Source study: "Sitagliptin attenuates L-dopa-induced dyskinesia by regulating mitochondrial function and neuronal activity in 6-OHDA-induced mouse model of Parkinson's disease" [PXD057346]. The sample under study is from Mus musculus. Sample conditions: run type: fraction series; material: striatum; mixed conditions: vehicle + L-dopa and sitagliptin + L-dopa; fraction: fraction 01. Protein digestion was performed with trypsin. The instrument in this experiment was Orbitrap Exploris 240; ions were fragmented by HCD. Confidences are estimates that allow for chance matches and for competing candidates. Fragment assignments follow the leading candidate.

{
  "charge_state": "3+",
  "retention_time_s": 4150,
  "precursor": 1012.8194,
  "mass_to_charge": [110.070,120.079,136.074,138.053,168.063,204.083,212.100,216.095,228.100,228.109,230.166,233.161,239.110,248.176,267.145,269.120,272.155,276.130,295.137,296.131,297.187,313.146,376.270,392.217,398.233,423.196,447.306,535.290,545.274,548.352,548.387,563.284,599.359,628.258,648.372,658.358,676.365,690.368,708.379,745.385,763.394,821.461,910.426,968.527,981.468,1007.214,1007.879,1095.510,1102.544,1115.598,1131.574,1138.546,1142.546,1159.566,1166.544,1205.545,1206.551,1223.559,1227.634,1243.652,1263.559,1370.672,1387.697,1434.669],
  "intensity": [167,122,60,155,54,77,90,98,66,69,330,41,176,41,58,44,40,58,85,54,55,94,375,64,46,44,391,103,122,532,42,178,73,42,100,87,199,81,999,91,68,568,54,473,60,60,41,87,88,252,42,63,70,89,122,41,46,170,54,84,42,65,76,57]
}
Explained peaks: 376.27 is y1, 447.31 is y2, 548.35 is y3, 708.38 is y4, 821.46 is y5, 968.53 is y6, 1115.60 is y7, 1243.65 is y8, 1387.70 is y10, 239.11 is b2, 296.13 is b3, 563.28 is b6, 676.37 is b7, 763.39 is b8, 910.43 is b9, 981.47 is b10, 1095.51 is b11, 1166.54 is b12, 1223.56 is b13, 1434.67 is b15, 690.37 is y4-H2O, 1370.67 is y10-NH3, 545.27 is b6-H2O, 658.36 is b7-H2O, 745.39 is b8-H2O, 1102.54 is b12-CH4SO, 1159.57 is b13-CH4SO, 1205.55 is b13-H2O, 535.29 is a6, 648.37 is a7, 1138.55 is a12, 212.10 is int(PN), 216.10 is int(NT), 267.15 is int(FF-CO), 269.12 is int(GPN), 276.13 is int(QF), 295.14 is int(FF), 313.15 is int(PNT), 423.20 is int(QFF), 110.07 is immonium H, 120.08 is immonium F, 230.17 is intact tag, 1206.55 is b13-H2O M+1
Shortlist:
1. HTGPGILSM(+15.99)ANAGPNTNGSQFFIC(+57.02)TAK(+229.16) (prob. 99%)
Calculated mass: 3035.4796 Da; Backbone bonds with an ion: 20 of 26; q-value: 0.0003; Measured neutral mass: 3035.436 Da; Residues whose order the peaks leave open: H1-T2, P4-I6, P14-N15, T16-N17, G18-S19